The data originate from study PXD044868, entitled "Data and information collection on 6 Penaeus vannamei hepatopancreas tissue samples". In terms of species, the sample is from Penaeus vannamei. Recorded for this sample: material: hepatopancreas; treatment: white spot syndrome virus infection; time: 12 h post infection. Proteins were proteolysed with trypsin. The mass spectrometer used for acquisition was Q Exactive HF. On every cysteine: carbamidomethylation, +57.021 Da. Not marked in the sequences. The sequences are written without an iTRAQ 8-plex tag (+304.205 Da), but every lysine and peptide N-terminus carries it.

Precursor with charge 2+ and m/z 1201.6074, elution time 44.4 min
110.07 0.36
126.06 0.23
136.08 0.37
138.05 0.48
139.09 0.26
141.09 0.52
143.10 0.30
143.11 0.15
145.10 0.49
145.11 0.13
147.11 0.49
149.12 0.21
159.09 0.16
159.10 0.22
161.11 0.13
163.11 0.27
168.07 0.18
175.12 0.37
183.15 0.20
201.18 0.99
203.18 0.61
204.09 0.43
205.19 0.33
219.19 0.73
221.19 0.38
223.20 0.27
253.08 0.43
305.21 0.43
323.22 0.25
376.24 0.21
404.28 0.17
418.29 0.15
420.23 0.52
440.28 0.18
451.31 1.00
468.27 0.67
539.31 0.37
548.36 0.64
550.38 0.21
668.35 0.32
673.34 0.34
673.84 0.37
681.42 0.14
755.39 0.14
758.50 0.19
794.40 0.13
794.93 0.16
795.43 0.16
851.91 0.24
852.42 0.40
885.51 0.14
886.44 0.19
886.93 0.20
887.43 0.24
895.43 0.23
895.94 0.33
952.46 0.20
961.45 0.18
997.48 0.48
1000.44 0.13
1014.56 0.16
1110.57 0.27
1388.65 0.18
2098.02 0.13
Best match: YAESGGQIYDEGFMVK
Confidence in the match: 0.99
Modifications: only the fixed ones
Calculated monoisotopic mass: 2401.2085 Da
Precursor neutral mass: 2401.200 Da
Cleavage: one end was not made by the enzyme
Fragment matches:
136.08  imm Y
440.28  a1
451.31  y1
468.27  b1
539.31  b2
550.38  y2
668.35  b3
681.42  y3
755.39  b4
794.40  b5-H2O
885.51  y5
997.48  b7
1014.56  y6
1110.57  b8
1388.65  b10